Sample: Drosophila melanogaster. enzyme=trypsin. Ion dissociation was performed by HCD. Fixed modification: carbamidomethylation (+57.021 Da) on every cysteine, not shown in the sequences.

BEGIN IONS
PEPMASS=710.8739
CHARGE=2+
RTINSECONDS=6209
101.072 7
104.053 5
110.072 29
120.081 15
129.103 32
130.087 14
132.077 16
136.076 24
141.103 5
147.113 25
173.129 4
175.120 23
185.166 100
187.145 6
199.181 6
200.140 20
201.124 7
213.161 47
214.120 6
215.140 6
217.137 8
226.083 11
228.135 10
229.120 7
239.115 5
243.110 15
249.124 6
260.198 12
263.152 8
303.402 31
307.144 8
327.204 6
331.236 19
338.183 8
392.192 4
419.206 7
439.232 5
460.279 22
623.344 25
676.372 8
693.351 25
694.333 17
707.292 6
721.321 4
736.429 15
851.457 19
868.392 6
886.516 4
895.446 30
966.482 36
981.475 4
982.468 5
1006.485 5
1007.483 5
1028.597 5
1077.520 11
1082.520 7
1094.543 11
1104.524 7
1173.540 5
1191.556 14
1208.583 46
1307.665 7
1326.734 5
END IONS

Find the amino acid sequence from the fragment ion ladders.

Precursor: m/z 710.8739; charge: 2+; neutral mass: 1419.733 Da.

y series, read from the C-terminus, starting from water plus a proton (19.018):
y1 147.113: +128.095 = K
y2 260.198: +113.085 = L/I
y3 331.236: +71.038 = A
y4 460.279: +129.043 = E
y5 623.344: +163.065 = Y
y6 736.429: +113.085 = L/I
y7 851.457: +115.028 = D
y8 966.482: +115.025 = D
y9 1094.543: +128.061 = Q
y10 1208.583: +114.040 = N
y11 1307.665: +99.082 = V
Taking the last y ion from MH+ leaves 113.08 = L/I

b ladder, starting at 1.007 for a proton, read from the N-terminus:
b2 213.161: +212.154 = a gap, perhaps L/I + V
b3 327.204: +114.043 = N

IVNQDDLYEALK matches; calculated mass 1419.725 Da. Telling L from I takes more than these masses.

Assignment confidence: near certain, 99%
Annotated peaks: y1 (147.113), y2 (260.198), y3 (331.236), y4 (460.279), y5 (623.344), y6 (736.429), y7 (851.457), y8 (966.482), y9 (1094.543), y10 (1208.583), y11 (1307.665), b2 (213.161), b3 (327.204), y1-H2O (129.103), y1-NH3 (130.087), y9-NH3 (1077.520), y10-NH3 (1191.556), a2 (185.166), int DL-CO (201.124), int VN (214.120), int DL (229.120), int NQ (243.110), immonium Q (101.072), immonium Y (136.076)